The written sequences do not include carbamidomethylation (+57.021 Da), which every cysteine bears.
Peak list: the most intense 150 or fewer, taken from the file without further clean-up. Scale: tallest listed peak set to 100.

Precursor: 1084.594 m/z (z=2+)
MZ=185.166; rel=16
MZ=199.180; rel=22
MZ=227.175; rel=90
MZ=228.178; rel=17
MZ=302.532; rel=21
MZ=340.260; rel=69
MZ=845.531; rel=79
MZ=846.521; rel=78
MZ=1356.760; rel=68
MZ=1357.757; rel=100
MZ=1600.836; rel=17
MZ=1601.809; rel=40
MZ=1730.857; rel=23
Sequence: ILLVEDEPDLADPLAYLLR
Chance of being right: 90%
Intensity explained: 72%; From protein: Response regulator transcription factor (NMQ05_13705, A0ACD4B3B3); Residues whose order the peaks leave open: V4-E5, D6-E7, P8-D12, P13-R19
Peak annotations: 199.180 = a2+ | 227.175 = b2+ | 228.178 = b2+ isotope | 340.260 = b3+ | 845.531 = y7+ | 1356.760 = y12+ | 1357.757 = y12+ isotope | 1600.836 = y14+

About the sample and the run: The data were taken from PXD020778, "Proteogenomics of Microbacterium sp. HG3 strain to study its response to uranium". Derived from Microbacterium sp. The sample: strain: HG3. Digestion protease: trypsin. Measured on Q Exactive HF.